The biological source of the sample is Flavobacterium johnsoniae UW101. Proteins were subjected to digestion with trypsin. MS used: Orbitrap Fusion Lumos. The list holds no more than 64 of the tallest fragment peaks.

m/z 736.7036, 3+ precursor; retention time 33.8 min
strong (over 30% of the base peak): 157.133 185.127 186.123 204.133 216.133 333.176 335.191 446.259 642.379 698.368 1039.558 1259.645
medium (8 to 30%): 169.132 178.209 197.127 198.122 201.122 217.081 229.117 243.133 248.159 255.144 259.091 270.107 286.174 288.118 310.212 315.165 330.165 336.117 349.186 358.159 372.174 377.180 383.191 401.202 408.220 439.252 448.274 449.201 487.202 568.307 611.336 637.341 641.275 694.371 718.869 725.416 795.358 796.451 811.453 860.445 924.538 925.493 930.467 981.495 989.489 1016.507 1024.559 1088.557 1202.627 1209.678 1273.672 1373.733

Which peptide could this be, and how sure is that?
1) LATDLEEYGKVEAM(ox)PVLEGK (confidence 99%)

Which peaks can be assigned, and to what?
157.133 (a2), 185.127 (b2), 186.123 (y2-H2O), 204.133 (y2), 270.107 (internal ATD-H2O), 286.174 (b3), 288.118 (internal ATD), 310.212 (internal PVL), 315.165 (y3-H2O), 330.165 (internal TDL), 333.176 (y3), 349.186 (internal YGK), 358.159 (internal DLE), 372.174 (internal LEE), 383.191 (b4-H2O), 401.202 (b4), 439.252 (internal PVLE), 446.259 (y4), 487.202 (internal DLEE), 637.341 (y12²⁺), 642.379 (y6), 718.869 (y13²⁺), 725.416 (y7-CH4SO), 796.451 (y8-CH4SO), 860.445 (y8), 925.493 (y9-CH4SO), 989.489 (y9), 1024.559 (y10-CH4SO), 1088.557 (y10), 1209.678 (y12-CH4SO), 1273.672 (y12)

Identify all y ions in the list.
y2, y3, y4, y6, y8, y9, y10, y12 and y13.

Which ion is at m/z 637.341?
At m/z 637.341 the ion is y12²⁺, which denotes the last 12 residues (GKVEAMPVLEGK), charge 2+.

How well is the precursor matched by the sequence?
The expected m/z is 736.7083, making the error -6.4 ppm.

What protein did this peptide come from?
Translation initiation factor IF-3 (Fjoh_0025, A5FP02), residues 98 to 117.